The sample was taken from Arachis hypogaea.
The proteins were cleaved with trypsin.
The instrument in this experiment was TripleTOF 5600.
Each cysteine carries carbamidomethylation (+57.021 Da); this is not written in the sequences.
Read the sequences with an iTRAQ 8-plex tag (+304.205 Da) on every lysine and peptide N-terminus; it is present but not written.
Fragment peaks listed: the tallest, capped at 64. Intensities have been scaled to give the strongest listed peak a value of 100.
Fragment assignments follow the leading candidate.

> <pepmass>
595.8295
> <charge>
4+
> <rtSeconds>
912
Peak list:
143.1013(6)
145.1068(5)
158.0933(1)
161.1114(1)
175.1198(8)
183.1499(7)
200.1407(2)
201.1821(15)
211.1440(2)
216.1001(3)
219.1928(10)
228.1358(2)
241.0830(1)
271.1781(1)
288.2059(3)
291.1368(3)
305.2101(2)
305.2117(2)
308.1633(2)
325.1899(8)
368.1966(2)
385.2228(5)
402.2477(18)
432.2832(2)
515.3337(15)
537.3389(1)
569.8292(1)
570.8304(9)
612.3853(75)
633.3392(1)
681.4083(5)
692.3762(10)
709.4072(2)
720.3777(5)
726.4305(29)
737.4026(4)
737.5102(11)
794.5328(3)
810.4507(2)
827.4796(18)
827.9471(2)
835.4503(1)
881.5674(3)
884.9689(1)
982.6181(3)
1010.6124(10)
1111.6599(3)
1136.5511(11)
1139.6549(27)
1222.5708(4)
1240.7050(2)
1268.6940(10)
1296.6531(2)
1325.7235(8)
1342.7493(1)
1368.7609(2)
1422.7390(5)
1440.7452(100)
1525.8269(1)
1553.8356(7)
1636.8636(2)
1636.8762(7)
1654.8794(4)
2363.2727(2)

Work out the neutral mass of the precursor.
Take the m/z, subtract 1.00728, multiply what remains by 4, and you get 2379.289 Da.

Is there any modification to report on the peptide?
The answer is no.

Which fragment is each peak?
175.1198	y1+
288.2059	y2+
402.2477	y3+
515.3337	y4+
612.3853	y5+
726.4305	y6+
827.4796	y7+
737.5102	b1+
794.5328	b2+
881.5674	b3+
1010.6124	b4+
1139.6549	b5+
1268.6940	b6+
1325.7235	b7+
1440.7452	b8+
1553.8356	b9+
1654.8794	b10+
827.9471	b10++
884.9689	b11++
158.0933	y1-NH3+
271.1781	y2-NH3+
385.2228	y3-NH3+
709.4072	y6-NH3+
810.4507	y7-NH3+
432.2832	b3-H2O++
1422.7390	b8-H2O+
1636.8636	b10-H2O+
982.6181	a4+
1111.6599	a5+
1240.7050	a6+
183.1499	internal-PI-CO
200.1407	internal-IN-CO
211.1440	internal-PI
216.1001	internal-TN
228.1358	internal-IN
325.1899	internal-NPI
305.2117	intact tag

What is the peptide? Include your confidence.
1. KGSEEEGDITNPINLR, probability 99%

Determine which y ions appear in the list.
y1, y2, y3, y4, y5, y6 and y7.